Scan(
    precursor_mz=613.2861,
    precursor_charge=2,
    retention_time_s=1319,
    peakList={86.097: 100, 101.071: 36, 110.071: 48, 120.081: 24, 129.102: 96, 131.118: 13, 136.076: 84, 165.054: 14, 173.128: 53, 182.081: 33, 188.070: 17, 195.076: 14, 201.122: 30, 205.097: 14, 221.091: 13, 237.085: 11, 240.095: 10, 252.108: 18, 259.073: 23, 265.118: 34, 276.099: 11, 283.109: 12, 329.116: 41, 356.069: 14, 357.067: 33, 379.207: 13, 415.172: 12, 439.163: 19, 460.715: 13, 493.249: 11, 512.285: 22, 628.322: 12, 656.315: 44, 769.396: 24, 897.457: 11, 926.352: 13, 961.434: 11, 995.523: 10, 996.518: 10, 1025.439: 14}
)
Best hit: LQHNYIQM(ox)Y
Confidence: 0.99
Other contenders: n/a
PTMs: oxidation on M8
Elemental formula: C55H80N14O16S
Precursor mass error: -1.7 ppm
Protein: Leucine zipper putative tumor suppressor 2 (LZTS2, Q9BRK4)
Observed mass: 1224.558 Da
Peak annotations: 182.081: y1 | 329.116: y2 | 379.207: b3 | 493.249: b4 | 656.315: b5 | 769.396: b6 | 897.457: b7 | 265.118: y2-64 | 439.163: y3-18 | 628.322: a5 | 415.172: HNY internal | 86.097: Imm-L/I | 101.071: Imm-Q | 110.071: Imm-H | 136.076: Imm-Y

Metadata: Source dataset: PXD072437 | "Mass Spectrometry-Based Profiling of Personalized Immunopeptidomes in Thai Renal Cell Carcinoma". In terms of species, the sample is from Homo sapiens. There was no protease digestion in this experiment. The instrument was Q Exactive HF.